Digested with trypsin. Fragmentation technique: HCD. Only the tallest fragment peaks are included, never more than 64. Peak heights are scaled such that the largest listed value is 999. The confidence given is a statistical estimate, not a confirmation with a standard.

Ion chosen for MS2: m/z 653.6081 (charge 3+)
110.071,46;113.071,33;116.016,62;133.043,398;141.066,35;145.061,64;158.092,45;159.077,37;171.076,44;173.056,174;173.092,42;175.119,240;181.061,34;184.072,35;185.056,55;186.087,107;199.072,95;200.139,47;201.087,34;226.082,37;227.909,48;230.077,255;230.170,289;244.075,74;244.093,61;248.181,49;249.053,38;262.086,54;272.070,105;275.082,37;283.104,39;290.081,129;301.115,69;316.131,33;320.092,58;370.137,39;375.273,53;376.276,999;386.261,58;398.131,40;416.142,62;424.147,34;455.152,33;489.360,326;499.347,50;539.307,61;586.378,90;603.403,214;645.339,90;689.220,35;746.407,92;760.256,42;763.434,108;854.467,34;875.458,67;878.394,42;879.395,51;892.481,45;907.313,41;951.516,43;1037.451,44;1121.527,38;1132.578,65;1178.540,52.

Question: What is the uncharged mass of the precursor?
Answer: Subtract 1.00728 from the m/z and multiply the result by 3: 1957.802 Da.

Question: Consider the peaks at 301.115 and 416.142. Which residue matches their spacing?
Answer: Gap: 115.027 | Match: aspartate (D) | Residue mass: 115.027

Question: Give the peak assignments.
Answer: 376.276 y1 +K(+229.16), 489.360 y2 +I, 603.403 y3 +N, 763.434 y4 +C(+57.02), 892.481 y5 +E, 173.056 b2 +DG, 230.077 b3 +G, 301.115 b4 +A, 416.142 b5 +D, 907.313 b10, 586.378 y3-NH3, 746.407 y4-NH3, 875.458 y5-NH3, 283.104 b4-H2O, 398.131 b5-H2O, 455.152 b6-H2O, 689.220 b8-H2O, 760.256 b9-H2O, 145.061 a2, 141.066 int. SA-H2O, 159.077 int. SA, 173.092 int. AE-CO, 186.087 int. GGA, 201.087 int. AE, 244.093 int. GAD, 262.086 int. EC(+57.02)-CO, 272.070 int. EC(+57.02)-H2O, 275.082 int. C(+57.02)N, 290.081 int. EC(+57.02), 320.092 int. DGM(+15.99), 133.043 Imm-C(cam), 230.170 cleaved tag

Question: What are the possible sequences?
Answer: DGGADGM(+15.99)SAEC(+57.02)EC(+57.02)NIK(+229.16)
Confidence: secure, 99%

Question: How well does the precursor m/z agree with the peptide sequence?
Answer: Calculation gives m/z 653.6079, hence an error of +0.3 ppm.

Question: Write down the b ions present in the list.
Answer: b2, b3, b4, b5 and b10.

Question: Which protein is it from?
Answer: Desmoglein-1 (DSG1, Q02413), residues 243 to 258.